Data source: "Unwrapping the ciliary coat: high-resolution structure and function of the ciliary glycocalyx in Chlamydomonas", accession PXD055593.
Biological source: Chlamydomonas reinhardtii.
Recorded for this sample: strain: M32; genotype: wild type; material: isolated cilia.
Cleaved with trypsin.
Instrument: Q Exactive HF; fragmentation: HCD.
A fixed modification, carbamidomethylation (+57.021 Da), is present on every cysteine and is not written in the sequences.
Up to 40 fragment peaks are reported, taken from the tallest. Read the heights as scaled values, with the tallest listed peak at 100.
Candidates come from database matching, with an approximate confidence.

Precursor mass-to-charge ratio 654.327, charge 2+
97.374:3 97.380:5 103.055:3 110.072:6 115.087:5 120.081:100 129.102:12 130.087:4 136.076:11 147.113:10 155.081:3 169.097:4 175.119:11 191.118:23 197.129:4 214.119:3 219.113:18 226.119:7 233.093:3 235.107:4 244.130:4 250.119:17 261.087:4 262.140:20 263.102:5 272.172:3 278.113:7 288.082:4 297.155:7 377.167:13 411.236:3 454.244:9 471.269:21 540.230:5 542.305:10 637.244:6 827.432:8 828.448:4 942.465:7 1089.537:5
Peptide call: FAFDGDLAPGAAR
Match confidence: 99%
Competing matches: none close
Chemical formula: C59H86N16O18
Bonds covered: 6 of 12
Source protein: Flagellar radial spoke protein 1 (RSP1, Q27YU0)
Location: 550-562
Peptide ends: one end was not made by the enzyme
Residues the ladder does not order: F1-A2, G5-L7, P9-A12
Labelled peaks:
120.081 imm(F)
155.081 int(PG)
169.097 int(AP)
175.119 y1
191.118 a2
219.113 b2
226.119 int(APG)
235.107 int(FD-CO)
263.102 int(FD)
288.082 int(DGD)
297.155 int(APGA)
454.244 y5-NH3
471.269 y5
542.305 y6
827.432 y9
942.465 y10
1089.537 y11